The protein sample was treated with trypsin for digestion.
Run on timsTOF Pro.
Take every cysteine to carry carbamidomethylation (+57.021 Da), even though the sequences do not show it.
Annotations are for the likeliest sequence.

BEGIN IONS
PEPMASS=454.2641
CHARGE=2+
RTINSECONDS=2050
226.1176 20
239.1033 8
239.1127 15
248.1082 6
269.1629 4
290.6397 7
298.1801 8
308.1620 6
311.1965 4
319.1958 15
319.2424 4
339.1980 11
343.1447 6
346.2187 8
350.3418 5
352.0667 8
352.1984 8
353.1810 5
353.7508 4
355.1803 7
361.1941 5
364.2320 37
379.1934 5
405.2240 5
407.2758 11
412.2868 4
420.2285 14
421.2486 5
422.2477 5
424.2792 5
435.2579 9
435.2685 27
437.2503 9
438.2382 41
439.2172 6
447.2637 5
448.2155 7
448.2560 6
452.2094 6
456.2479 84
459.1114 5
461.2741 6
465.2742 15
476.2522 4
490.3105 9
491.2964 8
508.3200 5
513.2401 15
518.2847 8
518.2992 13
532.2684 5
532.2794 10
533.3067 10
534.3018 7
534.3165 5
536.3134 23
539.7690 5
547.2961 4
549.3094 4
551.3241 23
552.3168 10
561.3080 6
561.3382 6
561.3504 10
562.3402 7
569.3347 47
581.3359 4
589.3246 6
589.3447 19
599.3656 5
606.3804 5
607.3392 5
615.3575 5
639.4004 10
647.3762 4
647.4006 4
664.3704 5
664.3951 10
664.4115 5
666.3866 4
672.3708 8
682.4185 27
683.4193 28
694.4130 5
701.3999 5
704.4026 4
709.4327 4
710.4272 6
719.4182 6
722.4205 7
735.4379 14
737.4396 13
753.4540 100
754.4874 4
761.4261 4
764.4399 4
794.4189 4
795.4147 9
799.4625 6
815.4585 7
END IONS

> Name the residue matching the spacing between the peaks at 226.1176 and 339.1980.
Spacing 113.0804 -> leucine or isoleucine (L/I), residue mass 113.0841.

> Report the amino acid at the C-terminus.
Lysine, i.e. K.

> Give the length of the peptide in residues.
9 residues.

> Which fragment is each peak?
y3 +TAK = 319.1958, y4 +H = 456.2479, y5 +I = 569.3347, y6 +L = 682.4185, y7 +A = 753.4540, b3 +GPA = 226.1176, b4 +L = 339.1980, b6 +IH = 589.3447, b8 +TA = 761.4261, y4-H2O = 438.2382, y5-H2O = 551.3241, y5-NH3 = 552.3168, y6-H2O = 664.4115, y7-H2O = 735.4379, b7-H2O = 672.3708, internal LIH = 364.2320, internal ALIH = 435.2685, internal LIHT = 465.2742

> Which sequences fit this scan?
GPALIHTAK, confident

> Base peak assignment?
The peak at m/z 753.4540 comes from y7, that is, the last 7 residues (ALIHTAK), charge 1+.